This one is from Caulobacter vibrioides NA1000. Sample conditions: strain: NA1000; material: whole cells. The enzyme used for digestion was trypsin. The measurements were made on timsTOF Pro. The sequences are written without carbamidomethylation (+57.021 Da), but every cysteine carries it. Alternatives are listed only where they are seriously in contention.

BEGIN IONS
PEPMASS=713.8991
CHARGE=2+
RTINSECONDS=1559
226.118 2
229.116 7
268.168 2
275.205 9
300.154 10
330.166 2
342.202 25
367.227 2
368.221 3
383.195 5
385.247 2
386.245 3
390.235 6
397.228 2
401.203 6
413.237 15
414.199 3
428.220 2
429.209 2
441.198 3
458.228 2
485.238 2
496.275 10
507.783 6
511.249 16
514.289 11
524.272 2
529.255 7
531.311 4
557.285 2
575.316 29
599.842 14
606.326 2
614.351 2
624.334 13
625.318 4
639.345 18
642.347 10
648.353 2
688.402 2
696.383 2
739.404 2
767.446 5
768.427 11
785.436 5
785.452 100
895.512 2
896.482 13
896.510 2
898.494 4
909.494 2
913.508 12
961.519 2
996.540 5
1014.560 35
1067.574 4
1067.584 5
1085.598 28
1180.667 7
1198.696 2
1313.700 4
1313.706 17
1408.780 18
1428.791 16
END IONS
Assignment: IDLATQPIGQDKK, 0.99
Mods: none
Calculated mass: 1425.7827 Da
Error: +0.6 ppm
Intensity explained: 83%
Backbone bonds with an ion: 11 of 12
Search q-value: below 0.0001
From protein: Aconitate hydratase (acnA, A0A0H3CE29)
Residues: 567-579
Peak labels:
m/z 275.21: y2 +KK
m/z 390.24: y3 +D
m/z 575.32: y5 +GQ
m/z 688.40: y6 +I
m/z 785.45: y7 +P
m/z 913.51: y8 +Q
m/z 1014.56: y9 +T
m/z 507.78: y9²⁺
m/z 1085.60: y10 +A
m/z 1198.70: y11 +L
m/z 599.84: y11²⁺
m/z 1313.71: y12 +D
m/z 229.12: b2 +ID
m/z 342.20: b3 +L
m/z 413.24: b4 +A
m/z 514.29: b5 +T
m/z 642.35: b6 +Q
m/z 739.40: b7 +P
m/z 909.49: b9 +IG
m/z 767.45: y7-H2O
m/z 768.43: y7-NH3
m/z 895.51: y8-H2O
m/z 896.48: y8-NH3
m/z 996.54: y9-H2O
m/z 1067.58: y10-H2O
m/z 1180.67: y11-H2O
m/z 648.35: y12-H2O²⁺
m/z 496.28: b5-H2O
m/z 624.33: b6-H2O
m/z 625.32: b6-NH3
m/z 385.25: a4
m/z 614.35: a6
m/z 226.12: internal QP
m/z 268.17: internal PIG
m/z 300.15: internal DLA
m/z 401.20: internal DLAT
m/z 414.20: internal IGQD
m/z 429.21: internal GQDK
m/z 511.25: internal PIGQD
m/z 639.35: internal PIGQDK